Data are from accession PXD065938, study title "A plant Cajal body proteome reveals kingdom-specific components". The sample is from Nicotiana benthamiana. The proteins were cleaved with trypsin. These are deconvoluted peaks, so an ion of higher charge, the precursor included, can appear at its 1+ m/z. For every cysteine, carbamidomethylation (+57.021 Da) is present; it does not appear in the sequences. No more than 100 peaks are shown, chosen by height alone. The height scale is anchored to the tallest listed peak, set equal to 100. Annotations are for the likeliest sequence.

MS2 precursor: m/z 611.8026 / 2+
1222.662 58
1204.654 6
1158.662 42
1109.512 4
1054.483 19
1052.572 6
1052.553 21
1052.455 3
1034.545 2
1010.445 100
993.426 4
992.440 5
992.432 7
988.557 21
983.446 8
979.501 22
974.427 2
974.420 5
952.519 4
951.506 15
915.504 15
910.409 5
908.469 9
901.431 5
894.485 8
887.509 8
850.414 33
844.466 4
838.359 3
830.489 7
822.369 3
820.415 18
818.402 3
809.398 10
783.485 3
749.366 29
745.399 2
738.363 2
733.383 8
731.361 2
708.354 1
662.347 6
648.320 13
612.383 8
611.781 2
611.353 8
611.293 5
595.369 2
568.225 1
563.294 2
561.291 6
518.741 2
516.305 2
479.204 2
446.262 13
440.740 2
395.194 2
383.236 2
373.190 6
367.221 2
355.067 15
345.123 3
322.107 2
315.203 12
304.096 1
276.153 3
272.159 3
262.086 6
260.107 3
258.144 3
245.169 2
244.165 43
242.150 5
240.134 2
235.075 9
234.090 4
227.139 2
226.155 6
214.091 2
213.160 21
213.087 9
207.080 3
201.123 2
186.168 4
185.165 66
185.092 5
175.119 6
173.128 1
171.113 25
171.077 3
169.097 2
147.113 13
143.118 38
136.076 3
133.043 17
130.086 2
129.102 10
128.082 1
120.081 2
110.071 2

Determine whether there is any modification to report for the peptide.
No, none to report.

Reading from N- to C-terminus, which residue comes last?
K (lysine).

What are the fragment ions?
147.113: y1, 276.153: y2, 446.262: y4, 561.291: y5, 648.320: y6, 749.366: y7, 850.414: y8, 1010.445: y9, 1109.512: y10, 213.160: b2, 373.190: b3, 129.102: y1-H2O, 130.086: y1-NH3, 258.144: y2-H2O, 731.361: y7-H2O, 992.432: y9-H2O, 185.165: a2, 133.043: immonium C(cam), 186.168: a2 isotope, 993.426: y9-H2O isotope

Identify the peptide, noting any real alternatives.
#1 LVCTTSDGLEK (99%)

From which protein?
Uncharacterized protein LOC107807932 isoform X1 (LOC107807932, A0A1S4BG82, Nicotiana tabacum), residues 805 to 815; number of other genes with the same peptide: 2.

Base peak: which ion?
The peak at m/z 1010.445 is y9: the last 9 residues (CTTSDGLEK), charge 1+.

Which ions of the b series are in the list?
b2 and b3.

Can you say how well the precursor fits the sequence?
The theoretical m/z is 611.8028, which gives an error of -0.4 ppm.